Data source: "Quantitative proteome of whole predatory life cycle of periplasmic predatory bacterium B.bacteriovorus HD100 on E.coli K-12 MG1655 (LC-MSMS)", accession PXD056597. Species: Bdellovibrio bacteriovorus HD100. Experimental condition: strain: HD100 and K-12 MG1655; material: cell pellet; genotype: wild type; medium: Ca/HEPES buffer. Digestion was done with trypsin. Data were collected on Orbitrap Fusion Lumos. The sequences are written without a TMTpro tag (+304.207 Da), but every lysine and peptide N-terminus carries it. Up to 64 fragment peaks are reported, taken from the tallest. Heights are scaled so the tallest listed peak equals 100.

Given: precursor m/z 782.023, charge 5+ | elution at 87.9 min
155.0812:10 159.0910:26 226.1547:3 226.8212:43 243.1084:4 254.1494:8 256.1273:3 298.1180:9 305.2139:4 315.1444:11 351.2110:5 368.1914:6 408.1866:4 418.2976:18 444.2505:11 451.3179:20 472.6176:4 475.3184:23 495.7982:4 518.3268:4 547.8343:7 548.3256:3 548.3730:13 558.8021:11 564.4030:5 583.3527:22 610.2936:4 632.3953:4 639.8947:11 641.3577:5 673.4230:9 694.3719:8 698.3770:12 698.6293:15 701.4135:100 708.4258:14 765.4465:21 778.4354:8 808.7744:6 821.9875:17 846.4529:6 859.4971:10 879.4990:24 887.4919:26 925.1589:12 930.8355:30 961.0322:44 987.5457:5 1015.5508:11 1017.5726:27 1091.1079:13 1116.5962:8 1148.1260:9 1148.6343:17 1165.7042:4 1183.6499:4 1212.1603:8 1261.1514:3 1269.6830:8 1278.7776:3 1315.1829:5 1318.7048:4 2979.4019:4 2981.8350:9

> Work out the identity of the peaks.
| m/z | ion |
|---|---|
| 451.3179 | y1 |
| 564.4030 | y2 |
| 547.8343 | y6²⁺ |
| 1165.7042 | y7 |
| 583.3527 | y7²⁺ |
| 1278.7776 | y8 |
| 639.8947 | y8²⁺ |
| 708.4258 | y9²⁺ |
| 472.6176 | y9³⁺ |
| 765.4465 | y10²⁺ |
| 821.9875 | y11²⁺ |
| 548.3256 | y11³⁺ |
| 879.4990 | y12²⁺ |
| 961.0322 | y13²⁺ |
| 1017.5726 | y14²⁺ |
| 1091.1079 | y15²⁺ |
| 1148.1260 | y16²⁺ |
| 1183.6499 | y17²⁺ |
| 1212.1603 | y18²⁺ |
| 846.4529 | y19³⁺ |
| 1318.7048 | y20²⁺ |
| 930.8355 | y22³⁺ |
| 418.2976 | b1 |
| 475.3184 | b2 |
| 701.4135 | b4 |
| 887.4919 | b5 |
| 1015.5508 | b6 |
| 1116.5962 | b7 |
| 673.4230 | a4 |
| 859.4971 | a5 |
| 155.0812 | internal-GP |
| 243.1084 | internal-NGA |
| 254.1494 | internal-PGV |
| 256.1273 | internal-TPG |
| 315.1444 | internal-WQ |
| 368.1914 | internal-PGVN |
| 159.0910 | immonium W |
| 305.2139 | intact tag |
| 1148.6343 | y16²⁺ M+1 |

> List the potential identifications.
LGPEWQTPGVNGANFIYDINHLAYRPNLK - secure

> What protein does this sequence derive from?
NADH-quinone oxidoreductase subunit I (nuoI, Q6MIR9), residues 129 to 157.